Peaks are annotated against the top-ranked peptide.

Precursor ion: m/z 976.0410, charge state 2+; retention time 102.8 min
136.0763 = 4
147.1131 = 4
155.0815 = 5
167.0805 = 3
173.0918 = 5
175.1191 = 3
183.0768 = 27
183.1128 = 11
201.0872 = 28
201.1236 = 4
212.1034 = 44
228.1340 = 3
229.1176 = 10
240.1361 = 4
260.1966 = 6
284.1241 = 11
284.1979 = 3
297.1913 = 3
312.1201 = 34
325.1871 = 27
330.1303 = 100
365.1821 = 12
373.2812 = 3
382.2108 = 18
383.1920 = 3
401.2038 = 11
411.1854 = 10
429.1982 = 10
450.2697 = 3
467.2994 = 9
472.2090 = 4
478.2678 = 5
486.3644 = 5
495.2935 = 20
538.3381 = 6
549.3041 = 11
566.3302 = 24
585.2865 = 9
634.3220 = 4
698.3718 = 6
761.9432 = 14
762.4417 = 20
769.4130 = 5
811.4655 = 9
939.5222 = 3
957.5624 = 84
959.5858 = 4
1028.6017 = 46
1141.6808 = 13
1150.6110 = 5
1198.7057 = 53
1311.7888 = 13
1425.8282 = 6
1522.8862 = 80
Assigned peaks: y1 +K = 147.1131 | y2 +L = 260.1966 | y3 +I = 373.2812 | y4 +I = 486.3644 | y9 = 957.5624 | y10 +A = 1028.6017 | y11 +L = 1141.6808 | y12 +G = 1198.7057 | y13 +L = 1311.7888 | y14 +N = 1425.8282 | y15 +P = 1522.8862 | y15^2+ = 761.9432 | b2 +EA = 201.0872 | b3 +E = 330.1303 | b4 +V = 429.1982 | b2-H2O = 183.0768 | b3-H2O = 312.1201 | b4-H2O = 411.1854 | a2 = 173.0918 | a4 = 401.2038 | int(EV-CO) = 201.1236 | int(PN) = 212.1034 | int(NL) = 228.1340 | int(EV) = 229.1176 | int(LGL) = 284.1979 | int(PNL) = 325.1871 | int(PNLG) = 382.2108 | int(PNLGL) = 495.2935 | int(PNLGLA) = 566.3302 | int(PTASDI) = 585.2865 | y15^2+ isotope = 762.4417
Assignment: EAEVPNLGLAPTASDIILK 0.99
PTMs: none
Chemical formula: C87H147N21O29
Explained intensity: 85%
Bonds covered: 13 of 18
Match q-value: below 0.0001
Protein: Transcriptional regulator, GntR family (Pden_1183, A1B194)
Residues: 5-23
Protein's organism: Paracoccus denitrificans

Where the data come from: The sample comes from Paracoccus denitrificans PD1222. Digestion protease: trypsin. The instrument used was Q Exactive.